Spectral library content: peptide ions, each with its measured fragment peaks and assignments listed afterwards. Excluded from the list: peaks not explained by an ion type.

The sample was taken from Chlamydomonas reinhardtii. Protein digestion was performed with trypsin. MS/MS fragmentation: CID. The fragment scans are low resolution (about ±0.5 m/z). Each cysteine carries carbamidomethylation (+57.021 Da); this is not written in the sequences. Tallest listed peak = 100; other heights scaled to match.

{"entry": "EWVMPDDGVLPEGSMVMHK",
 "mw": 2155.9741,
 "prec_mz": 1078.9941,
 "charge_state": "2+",
 "peak_list": [[415.2, 12, "y3 or b3"], [789.5, 10, "y7"], [806.6, 47, "y15^2+"], [872.1, 34, "y16^2+"], [921.6, 11, "y17^2+"], [997.5, 15, "y9-H2O"], [1011.4, 12, "b9-H2O"], [1014.6, 19, "y18^2+"], [1015.5, 98, "y9"], [1016.4, 41, "y9 isotope"], [1029.4, 18, "b9"], [1124.7, 8, "b10-H2O"], [1128.6, 42, "y10"], [1129.5, 17, "y10 isotope"], [1142.6, 16, "b10"], [1284.7, 40, "y12"], [1285.8, 18, "y12 isotope"], [1399.7, 16, "y13"], [1593.8, 9, "y15-H2O"], [1611.8, 100, "y15"], [1612.8, 49, "y15 isotope"], [1742.8, 14, "b16 or y16"]]}
Posterior probability: 99%

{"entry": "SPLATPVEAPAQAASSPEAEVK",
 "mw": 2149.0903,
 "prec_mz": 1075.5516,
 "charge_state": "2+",
 "peak_list": [[470.3, 12, "b5"], [672.3, 21, "y6"], [759.4, 13, "y7"], [777.4, 11, "b8-H2O"], [841.2, 38, "y17^2+"], [846.5, 10, "y8"], [848.5, 24, "b9-H2O"], [849.5, 12, "b9-H2O isotope"], [866.4, 23, "b9"], [891.7, 16, "y18^2+"], [917.6, 18, "y9"], [988.5, 13, "y10"], [1066.4, 12, "precursor-H2O^2+"], [1284.7, 82, "y13"], [1285.6, 55, "y13 isotope"], [1355.7, 34, "y14"], [1356.7, 18, "y14 isotope"], [1478.7, 11, "b16"], [1484.7, 21, "y15"], [1485.8, 16, "y15 isotope"], [1680.9, 100, "y17"], [1681.9, 69, "y17 isotope"], [1781.9, 11, "y18"]]}
Posterior probability: 99%

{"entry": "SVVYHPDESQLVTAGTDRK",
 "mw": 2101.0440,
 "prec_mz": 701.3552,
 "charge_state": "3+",
 "peak_list": [[374.9, 12, "y7^2+"], [558.3, 11, "y5-H2O or a5"], [576.4, 28, "y5"], [586.3, 15, "b5"], [606.6, 16, "y16^3+"], [628.2, 10, "b11^2+"], [639.6, 45, "y17^3+"], [647.4, 20, "y6"], [672.4, 18, "y18^3+"], [683.4, 21, "b6"], [748.4, 39, "y7"], [749.5, 20, "y7 isotope"], [759.1, 100, "y14^2+"], [827.6, 46, "y15^2+"], [830.4, 16, "y8-NH3"], [847.4, 12, "y8"], [909.2, 36, "y16^2+"], [958.7, 34, "y17^2+"], [1142.5, 14, "b10"], [1255.6, 11, "b11"]]}
Posterior probability: 99%

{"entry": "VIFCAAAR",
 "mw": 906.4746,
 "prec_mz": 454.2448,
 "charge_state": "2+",
 "peak_list": [[185.3, 18, "a2"], [213.2, 16, "b2"], [348.4, 41, "y6^2+"], [388.3, 10, "y4"], [444.9, 50, "precursor-H2O^2+"], [548.3, 13, "y5"], [695.3, 100, "y6"], [696.3, 35, "y6 isotope"]]}
Posterior probability: 98%